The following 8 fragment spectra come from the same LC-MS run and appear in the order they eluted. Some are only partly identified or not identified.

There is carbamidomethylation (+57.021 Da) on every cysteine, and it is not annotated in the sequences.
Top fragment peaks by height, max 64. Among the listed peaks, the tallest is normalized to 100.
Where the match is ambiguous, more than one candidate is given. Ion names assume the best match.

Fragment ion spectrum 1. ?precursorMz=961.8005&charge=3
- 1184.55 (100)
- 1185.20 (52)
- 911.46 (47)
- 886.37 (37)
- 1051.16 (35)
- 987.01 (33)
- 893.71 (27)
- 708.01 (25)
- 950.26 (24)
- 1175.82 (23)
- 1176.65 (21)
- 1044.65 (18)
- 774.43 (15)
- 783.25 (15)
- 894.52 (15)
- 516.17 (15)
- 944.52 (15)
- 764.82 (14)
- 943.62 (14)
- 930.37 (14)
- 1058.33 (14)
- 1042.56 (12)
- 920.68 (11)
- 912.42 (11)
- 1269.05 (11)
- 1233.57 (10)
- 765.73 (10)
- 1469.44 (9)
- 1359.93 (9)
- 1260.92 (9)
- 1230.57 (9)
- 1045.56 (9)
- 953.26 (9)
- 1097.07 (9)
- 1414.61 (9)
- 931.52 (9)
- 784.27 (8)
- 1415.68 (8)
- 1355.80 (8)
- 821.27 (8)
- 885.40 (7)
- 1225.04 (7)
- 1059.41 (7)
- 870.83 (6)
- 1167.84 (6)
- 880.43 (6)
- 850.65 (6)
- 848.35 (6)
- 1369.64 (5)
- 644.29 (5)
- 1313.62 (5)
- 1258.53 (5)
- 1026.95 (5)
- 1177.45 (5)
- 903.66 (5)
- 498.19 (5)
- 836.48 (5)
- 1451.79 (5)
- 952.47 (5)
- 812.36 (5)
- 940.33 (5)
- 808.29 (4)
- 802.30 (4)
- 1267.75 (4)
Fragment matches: y7 (774.43), y9 +GV (930.37), y10 +N (1044.65), y11 +W (1230.57), y13 +PS (1414.61), y13++ (708.01), y14++ +N (764.82), y16++ +GN (850.65), y19++ +GES (987.01), y20++ +Q (1051.16), b5 (516.17), b8 +PGL (783.25), b9 +Q (911.46), b18++ (920.68), b24++ (1233.57), b5-H2O (498.19), b12 or y23++ (1184.55), b8 M+1 (784.27), b9 M+1 (912.42), y9 M+1 (931.52), y10 M+1 (1045.56), y13 M+1 (1415.68)
Top hit: LTDGEPGLQGESGNNPSWNGVNEIASLK
Certainty: 0.90
Modifications: none; Mass error: +4.0 ppm; Bond coverage: 11 of 27; Specificity: one end was not made by the enzyme; Stretches of unproven order: L1-E5, P6-L8, G10-S12, G13-N14, P16-S17, G20-V21, N22-I24, A25-K28

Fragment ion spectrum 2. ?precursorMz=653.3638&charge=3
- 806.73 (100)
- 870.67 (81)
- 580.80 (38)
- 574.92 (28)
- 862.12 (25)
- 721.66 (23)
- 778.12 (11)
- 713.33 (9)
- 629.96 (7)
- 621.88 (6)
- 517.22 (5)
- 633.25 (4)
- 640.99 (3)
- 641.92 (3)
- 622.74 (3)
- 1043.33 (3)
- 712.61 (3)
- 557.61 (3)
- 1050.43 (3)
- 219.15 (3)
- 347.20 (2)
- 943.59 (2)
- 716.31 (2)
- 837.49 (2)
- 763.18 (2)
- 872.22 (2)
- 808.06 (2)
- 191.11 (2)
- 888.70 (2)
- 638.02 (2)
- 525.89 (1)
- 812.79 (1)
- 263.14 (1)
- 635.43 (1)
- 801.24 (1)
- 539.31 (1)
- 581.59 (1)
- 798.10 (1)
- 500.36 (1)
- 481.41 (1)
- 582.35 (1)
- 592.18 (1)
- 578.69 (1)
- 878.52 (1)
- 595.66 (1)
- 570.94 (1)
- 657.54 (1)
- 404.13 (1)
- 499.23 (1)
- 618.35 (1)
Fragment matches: y8 (943.59), y10++ +GI (557.61), y13++ +QAE (721.66), y14++ +L (778.12), y16++ +QG (870.67), y16+++ (580.80), y17+++ +F (629.96), b2 +AF (219.15), b3 +Q (347.20), b5 +GL (517.22), b7 +QA (716.31), y13-H2O++ (712.61), y13-NH3++ (713.33), y16-NH3++ (862.12), y16-H2O+++ (574.92), y15++ or b15++ (806.73)
Top hit: AFQGLQAEGINLLQEAKK
Certainty: 0.90
Modifications: none; Mass error: +3.2 ppm; Bond coverage: 8 of 17; Specificity: one end was not made by the enzyme; Stretches of unproven order: Q6-A7, G9-I10, N11-K18

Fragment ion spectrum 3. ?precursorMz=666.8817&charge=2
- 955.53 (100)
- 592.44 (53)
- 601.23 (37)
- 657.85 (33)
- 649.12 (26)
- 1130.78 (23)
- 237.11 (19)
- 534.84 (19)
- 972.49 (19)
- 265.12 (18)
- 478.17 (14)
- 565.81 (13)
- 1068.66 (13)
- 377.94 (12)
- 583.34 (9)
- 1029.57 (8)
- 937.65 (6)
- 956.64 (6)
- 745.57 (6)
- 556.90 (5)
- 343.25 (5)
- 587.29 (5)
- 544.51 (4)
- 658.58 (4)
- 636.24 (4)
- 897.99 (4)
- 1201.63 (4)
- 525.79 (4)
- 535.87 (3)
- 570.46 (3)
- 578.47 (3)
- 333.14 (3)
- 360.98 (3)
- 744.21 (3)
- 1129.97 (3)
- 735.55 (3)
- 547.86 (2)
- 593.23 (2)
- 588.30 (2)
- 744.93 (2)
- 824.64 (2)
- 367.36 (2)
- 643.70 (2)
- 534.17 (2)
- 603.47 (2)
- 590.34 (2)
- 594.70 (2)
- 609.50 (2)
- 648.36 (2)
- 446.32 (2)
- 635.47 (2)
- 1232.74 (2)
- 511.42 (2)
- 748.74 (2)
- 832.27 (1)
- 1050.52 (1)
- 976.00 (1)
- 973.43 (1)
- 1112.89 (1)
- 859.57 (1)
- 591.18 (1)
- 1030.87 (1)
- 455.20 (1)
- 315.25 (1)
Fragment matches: y9 (955.53), y10 +L (1068.66), y10++ (534.84), b2 +TY (265.12), b5 +LPL (588.30), b8 +RDL (972.49), b9 +G (1029.57), b10 +T (1130.78), b10++ (565.81), b11 +A (1201.63), b11++ (601.23), y4-H2O (343.25), y9-H2O (937.65), y10-H2O++ (525.79), b5-H2O (570.46), b11-H2O++ (592.44), a2 (237.11), precursor-H2O++ (657.85), y9 M+1 (956.64), b8 M+1 (973.43)
Top hit: TYLPLRDLGTAL
Certainty: 0.99
Modifications: none; Mass error: +3.0 ppm; Bond coverage: 7 of 11; Specificity: one end was not made by the enzyme; Stretches of unproven order: T1-Y2, P4-L5, R6-L8

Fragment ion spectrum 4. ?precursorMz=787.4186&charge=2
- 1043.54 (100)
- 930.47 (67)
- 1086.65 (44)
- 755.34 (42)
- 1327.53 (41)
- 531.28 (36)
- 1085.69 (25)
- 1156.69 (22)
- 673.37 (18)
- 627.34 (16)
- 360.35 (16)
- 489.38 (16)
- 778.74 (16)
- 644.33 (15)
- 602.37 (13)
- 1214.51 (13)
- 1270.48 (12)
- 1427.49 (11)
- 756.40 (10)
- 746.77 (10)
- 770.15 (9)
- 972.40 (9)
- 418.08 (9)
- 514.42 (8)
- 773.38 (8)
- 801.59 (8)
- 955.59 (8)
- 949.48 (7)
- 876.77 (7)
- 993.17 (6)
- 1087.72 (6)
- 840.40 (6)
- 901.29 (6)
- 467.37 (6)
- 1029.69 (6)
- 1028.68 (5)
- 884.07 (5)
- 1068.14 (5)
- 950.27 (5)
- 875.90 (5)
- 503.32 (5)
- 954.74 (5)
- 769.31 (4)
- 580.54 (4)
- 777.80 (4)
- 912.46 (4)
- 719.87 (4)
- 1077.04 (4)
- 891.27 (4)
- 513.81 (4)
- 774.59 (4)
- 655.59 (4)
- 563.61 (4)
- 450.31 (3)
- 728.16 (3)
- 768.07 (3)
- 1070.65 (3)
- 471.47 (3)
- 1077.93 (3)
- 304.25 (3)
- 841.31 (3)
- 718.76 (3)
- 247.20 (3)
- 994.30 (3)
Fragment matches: y4 (360.35), y5 +E (489.38), y6 +L (602.37), y7 +A (673.37), y8 +Q (801.59), y9 +E (930.47), y10 +I (1043.54), y11 +I (1156.69), y12 +N (1270.48), y13 +G (1327.53), b2 +M[Oxidation]V (247.20), b3 +G (304.25), b4 +N (418.08), b5 +I (531.28), b6 +I (644.33), b7 +E (773.38), b8 +Q (901.29), b9 +A (972.40), b10 +L (1085.69), b11 +E (1214.51), b14 +GGV (1427.49), y9-H2O (912.46), b5-NH3 (514.42), b6-NH3 (627.34), b7-H2O (755.34), a5 (503.32), precursor-H2O++ (778.74)
Top hit: M[Oxidation]VGNIIEQALEGGVK
Certainty: 0.99
Modifications: oxidation on M1; Mass error: +2.9 ppm; Bond coverage: 11 of 14; Specificity: one end was not made by the enzyme; Stretches of unproven order: M1-V2, G12-V14

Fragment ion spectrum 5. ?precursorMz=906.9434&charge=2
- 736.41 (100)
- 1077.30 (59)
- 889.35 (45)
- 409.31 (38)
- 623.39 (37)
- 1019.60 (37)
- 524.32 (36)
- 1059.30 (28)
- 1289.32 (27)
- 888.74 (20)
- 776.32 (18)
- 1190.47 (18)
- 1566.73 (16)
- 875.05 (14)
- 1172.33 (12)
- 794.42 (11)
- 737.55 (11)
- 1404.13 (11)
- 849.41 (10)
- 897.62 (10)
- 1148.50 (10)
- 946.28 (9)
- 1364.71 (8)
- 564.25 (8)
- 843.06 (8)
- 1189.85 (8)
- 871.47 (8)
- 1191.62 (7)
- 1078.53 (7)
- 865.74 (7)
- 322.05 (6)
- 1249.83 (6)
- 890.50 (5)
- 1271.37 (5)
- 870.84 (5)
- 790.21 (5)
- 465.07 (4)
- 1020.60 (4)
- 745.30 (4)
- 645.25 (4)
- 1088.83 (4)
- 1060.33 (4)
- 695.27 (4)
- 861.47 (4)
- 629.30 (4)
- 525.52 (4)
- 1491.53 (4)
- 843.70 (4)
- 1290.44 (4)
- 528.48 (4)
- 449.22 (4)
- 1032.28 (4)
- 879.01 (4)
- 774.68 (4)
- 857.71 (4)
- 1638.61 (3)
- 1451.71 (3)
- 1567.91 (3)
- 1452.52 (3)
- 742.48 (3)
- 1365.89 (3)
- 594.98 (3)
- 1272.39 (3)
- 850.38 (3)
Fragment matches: y2 +FR (322.05), y3 +S (409.31), y4 +D (524.32), y5 +V (623.39), y6 +L (736.41), y7 +I (849.41), y9 +IG (1019.60), y10 +E (1148.50), y11 +T (1249.83), y12 +D (1364.71), y13 +S (1451.71), y14 +D (1566.73), y15++ +M[Oxidation] (857.71), b4 (449.22), b5 +D (564.25), b7 +TE (794.42), b10 +IGI (1077.30), b11 +L (1190.47), b14 +VDS (1491.53), b15 +F (1638.61), b7-H2O (776.32), b8-H2O (889.35), b9-H2O (946.28), b10-H2O (1059.30), precursor-H2O++ (897.62), y6 M+1 (737.55), y7 M+1 (850.38), b8-H2O M+1 (890.50), y9 M+1 (1020.60), b10-H2O M+1 (1060.33), b11 M+1 (1191.62), y12 M+1 (1365.89), y13 M+1 (1452.52), y14 M+1 (1567.91)
Top hit: VM[Oxidation]DSDTEIGILVDSFR
Certainty: 0.99
Modifications: oxidation on M2; Mass error: +6.1 ppm; Bond coverage: 14 of 15; Specificity: one end was not made by the enzyme; Stretches of unproven order: I8-G9

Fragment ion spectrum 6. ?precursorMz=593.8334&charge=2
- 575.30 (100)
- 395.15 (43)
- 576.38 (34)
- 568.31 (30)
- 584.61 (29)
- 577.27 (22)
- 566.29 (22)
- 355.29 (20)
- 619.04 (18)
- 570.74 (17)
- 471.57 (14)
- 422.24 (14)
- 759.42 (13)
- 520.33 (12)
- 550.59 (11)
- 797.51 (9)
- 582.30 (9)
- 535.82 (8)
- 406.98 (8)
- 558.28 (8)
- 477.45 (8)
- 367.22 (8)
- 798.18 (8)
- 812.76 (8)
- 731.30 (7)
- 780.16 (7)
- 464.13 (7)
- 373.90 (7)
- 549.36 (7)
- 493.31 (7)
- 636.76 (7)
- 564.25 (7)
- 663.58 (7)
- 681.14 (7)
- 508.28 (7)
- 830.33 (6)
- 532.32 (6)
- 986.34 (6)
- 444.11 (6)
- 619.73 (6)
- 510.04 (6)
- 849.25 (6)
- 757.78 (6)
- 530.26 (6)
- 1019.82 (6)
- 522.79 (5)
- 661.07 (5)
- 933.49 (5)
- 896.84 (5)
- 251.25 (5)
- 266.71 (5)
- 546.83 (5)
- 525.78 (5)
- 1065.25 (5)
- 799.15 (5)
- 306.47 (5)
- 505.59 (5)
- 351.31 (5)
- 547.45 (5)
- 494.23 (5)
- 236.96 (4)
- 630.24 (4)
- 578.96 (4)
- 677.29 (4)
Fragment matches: none made
Top hit: no confident match

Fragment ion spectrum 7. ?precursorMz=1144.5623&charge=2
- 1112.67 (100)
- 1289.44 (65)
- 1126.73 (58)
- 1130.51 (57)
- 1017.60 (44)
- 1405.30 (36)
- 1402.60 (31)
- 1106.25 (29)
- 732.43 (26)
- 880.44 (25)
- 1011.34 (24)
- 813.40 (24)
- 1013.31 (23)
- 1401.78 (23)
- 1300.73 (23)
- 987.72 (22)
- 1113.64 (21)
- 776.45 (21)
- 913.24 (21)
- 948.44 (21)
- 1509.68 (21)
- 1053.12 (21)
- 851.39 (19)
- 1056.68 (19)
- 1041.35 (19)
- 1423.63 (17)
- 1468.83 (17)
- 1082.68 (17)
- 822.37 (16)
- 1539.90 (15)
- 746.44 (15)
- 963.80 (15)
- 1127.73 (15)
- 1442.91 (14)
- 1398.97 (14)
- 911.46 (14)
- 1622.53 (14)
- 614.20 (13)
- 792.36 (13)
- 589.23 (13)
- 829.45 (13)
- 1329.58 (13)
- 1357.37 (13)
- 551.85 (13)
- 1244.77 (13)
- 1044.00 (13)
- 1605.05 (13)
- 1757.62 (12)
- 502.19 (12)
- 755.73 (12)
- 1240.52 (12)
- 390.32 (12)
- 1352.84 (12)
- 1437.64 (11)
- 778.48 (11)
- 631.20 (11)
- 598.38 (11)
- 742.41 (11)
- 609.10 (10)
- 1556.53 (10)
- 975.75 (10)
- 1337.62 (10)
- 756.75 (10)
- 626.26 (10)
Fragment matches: none made
Top hit: none found

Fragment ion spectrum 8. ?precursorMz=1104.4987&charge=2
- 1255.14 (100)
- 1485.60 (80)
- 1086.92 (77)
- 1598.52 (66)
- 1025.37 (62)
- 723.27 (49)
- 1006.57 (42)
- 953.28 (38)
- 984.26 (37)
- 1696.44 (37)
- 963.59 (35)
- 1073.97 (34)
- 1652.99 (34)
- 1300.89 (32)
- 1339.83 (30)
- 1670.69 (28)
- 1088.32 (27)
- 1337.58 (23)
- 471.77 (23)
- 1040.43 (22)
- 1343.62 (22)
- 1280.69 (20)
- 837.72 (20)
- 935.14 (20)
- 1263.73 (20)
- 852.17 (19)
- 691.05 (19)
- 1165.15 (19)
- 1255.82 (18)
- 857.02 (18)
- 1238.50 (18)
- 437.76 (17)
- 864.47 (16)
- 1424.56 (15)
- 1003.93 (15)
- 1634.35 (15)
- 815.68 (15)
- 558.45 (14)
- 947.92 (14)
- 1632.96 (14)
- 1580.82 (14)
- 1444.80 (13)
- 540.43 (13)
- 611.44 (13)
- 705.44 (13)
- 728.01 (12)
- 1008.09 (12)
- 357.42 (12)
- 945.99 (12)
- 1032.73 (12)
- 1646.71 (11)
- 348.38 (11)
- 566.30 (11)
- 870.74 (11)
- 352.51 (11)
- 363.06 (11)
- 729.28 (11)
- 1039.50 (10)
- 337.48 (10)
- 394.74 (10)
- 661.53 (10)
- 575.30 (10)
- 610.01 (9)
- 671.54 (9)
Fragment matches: y6 (610.01), y7 +L (723.27), y8 +E (852.17), y9 +T (953.28), b8 (1025.37), b12 (1485.60), b13 +L (1598.52), y4-H2O (363.06), b6-H2O (729.28), b10-NH3 (1238.50)
Top hit: QEYVNLYDMVTELNDGGTF
Certainty: 0.90
Modifications: none; Mass error: +4.5 ppm; Bond coverage: 5 of 18; Specificity: one end was not made by the enzyme; Stretches of unproven order: Q1-D8, M9-V10, N14-F19

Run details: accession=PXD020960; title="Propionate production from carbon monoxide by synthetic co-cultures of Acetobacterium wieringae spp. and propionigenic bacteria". Species in the dataset: Acetobacterium wieringae and Anaerotignum neopropionicum DSM 3847. The study asks how a synthetic co-culture of the carboxydotrophic acetogen Acetobacterium wieringae strain JM and the propionigenic Anaerotignum neopropionicum converts carbon monoxide into propionate. Co-cultures grown on CO with acetate were sampled for proteomics at the acetogenic phase (day 4) and at later propionigenic phases (days 11 and 15); gel lanes were cut into slices and measured separately. Experimental condition: strain: Acetobacterium wieringae strain JM + Anaerotignum neopropionicum DSM 3847; material: cell pellet; treatment: carbon monoxide with 20 mM acetate; medium: basal medium with 1 mM formate, 0.1 g/L yeast extract, 20 mM acetate, CO/N2/CO2 (50:30:20) headspace; time: day 15; extract: SDS lysate, in-gel trypsin digest; fraction: gel slice 1. Enzymatic digestion was performed using trypsin. Precursors were fragmented using CID; instrument: LTQ Orbitrap. Low-resolution MS/MS; allow 0.5 m/z on fragment masses.